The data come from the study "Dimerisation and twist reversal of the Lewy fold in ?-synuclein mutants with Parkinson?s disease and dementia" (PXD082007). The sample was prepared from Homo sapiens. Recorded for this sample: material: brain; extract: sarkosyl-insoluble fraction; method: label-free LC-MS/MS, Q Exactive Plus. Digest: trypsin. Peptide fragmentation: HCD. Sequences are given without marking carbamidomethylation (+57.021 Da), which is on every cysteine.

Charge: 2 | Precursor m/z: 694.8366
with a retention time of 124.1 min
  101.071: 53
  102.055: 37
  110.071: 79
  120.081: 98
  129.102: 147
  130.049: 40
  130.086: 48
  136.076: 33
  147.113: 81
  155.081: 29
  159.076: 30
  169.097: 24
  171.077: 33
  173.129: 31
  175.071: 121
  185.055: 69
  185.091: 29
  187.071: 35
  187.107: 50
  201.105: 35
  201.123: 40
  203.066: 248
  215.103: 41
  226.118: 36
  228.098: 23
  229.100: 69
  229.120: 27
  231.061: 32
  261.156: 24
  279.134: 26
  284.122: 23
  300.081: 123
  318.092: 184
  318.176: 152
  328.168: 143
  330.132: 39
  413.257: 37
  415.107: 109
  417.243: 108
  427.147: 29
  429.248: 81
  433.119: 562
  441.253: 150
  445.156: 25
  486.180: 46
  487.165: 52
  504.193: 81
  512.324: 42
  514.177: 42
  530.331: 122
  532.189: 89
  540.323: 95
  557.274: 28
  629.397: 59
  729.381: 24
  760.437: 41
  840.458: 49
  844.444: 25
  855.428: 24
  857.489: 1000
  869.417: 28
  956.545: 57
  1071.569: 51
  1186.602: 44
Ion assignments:
857.489: y8
433.119: b4
203.066: b2
318.092: b3
318.176: y3
441.253: int. PMVL
129.102: y1-H2O
328.168: int. VPM
300.081: b3-H2O
530.331: y5
175.071: a2
415.107: b4-H2O
417.243: y4
540.323: int. PMVLV
532.189: b5
429.248: y8^2
147.113: y1
504.193: a5
185.055: b2-H2O
229.100: int. PM
629.397: y6
956.545: y9
1071.569: y10
187.107: int. DV-CO
840.458: y8-NH3
130.086: y1-NH3
1186.602: y11
514.177: b5-H2O
760.437: y7
215.103: int. DV
330.132: int. DDV
201.105: int. PM-CO
231.061: int. DD
261.156: y2
Call: DSDDVPMVLVGNK
Confidence: 99%
Close rivals: -
Formula: C58H97N15O22S; Precursor error: -4.8 ppm; Cleavages seen: 11 of 12; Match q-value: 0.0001; Measured neutral mass: 1387.659 Da; Residues whose order the peaks leave open: D1-S2